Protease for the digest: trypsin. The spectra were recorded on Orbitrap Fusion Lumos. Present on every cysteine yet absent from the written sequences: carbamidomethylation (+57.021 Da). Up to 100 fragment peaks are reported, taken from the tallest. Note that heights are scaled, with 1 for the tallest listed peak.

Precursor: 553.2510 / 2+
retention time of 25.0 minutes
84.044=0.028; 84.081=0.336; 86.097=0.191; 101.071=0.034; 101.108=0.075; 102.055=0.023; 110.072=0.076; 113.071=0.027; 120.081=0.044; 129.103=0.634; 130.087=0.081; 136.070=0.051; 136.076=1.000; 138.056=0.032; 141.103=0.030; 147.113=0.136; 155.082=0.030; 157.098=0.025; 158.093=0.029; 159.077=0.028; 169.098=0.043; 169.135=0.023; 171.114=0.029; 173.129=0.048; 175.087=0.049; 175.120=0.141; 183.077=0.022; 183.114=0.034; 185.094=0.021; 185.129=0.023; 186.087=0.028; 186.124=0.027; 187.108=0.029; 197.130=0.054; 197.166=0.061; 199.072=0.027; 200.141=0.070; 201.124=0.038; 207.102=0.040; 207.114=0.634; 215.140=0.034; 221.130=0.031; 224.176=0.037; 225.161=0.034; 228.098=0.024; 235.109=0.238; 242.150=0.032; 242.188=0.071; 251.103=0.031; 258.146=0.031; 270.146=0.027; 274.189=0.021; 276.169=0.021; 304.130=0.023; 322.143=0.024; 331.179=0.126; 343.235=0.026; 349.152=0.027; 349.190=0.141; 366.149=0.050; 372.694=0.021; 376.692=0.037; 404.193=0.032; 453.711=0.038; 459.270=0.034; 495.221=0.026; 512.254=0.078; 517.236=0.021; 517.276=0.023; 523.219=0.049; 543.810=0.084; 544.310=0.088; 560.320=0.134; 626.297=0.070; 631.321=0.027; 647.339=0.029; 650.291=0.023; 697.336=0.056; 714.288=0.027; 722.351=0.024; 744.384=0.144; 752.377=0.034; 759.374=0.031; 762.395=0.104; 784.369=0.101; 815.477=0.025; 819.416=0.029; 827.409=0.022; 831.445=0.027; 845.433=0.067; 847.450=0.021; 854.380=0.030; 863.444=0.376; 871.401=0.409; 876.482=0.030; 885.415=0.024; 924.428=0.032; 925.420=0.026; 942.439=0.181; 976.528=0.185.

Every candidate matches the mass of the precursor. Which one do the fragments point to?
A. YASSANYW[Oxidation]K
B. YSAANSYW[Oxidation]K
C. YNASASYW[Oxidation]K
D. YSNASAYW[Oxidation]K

YASSANYW[Oxidation]K, listed as A. Counting the matched b and y ions gives 10 for A, 7 for B, 5 for C and 6 for D.

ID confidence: strong
Fragment annotation: 136.076 = Y immonium, 207.114 = a2, 129.103 = y1-18, 871.401 = y7, 84.081 = K-17 immonium, 235.109 = b2, 942.439 = y8, 349.190 = y2, 147.113 = y1, 331.179 = y2-18, 784.369 = y6, 130.087 = y1-17, 512.254 = y3, 101.108 = K immonium, 626.297 = y4, 697.336 = y5, 924.428 = y8-18, 854.380 = y7-17, 349.152 = int. ANY, 925.420 = y8-17, 322.143 = b3, 304.130 = b3-18